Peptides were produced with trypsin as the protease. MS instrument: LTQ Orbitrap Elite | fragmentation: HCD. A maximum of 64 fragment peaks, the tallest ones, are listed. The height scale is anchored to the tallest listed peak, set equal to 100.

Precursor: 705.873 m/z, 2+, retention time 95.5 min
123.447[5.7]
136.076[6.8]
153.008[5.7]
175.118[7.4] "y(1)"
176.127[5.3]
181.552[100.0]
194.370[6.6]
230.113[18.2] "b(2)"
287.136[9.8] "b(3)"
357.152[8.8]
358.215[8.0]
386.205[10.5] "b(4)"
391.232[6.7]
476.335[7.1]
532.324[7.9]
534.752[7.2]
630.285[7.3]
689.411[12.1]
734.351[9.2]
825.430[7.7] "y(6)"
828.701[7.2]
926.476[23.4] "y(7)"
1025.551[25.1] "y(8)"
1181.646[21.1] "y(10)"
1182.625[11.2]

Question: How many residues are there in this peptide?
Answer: 12 residues.

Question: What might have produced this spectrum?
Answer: TQGVVTNFEIFR
Confidence: 99%
Lower-ranked matches: none in contention

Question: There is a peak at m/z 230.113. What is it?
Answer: m/z 230.113, ion b(2), the first 2 residues (TQ), charge 1+.

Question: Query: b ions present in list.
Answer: b2, b3 and b4.

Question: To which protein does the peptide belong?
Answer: Eukaryotic translation initiation factor 3 subunit B (Eif3b, Q8JZQ9), residues 526 to 537.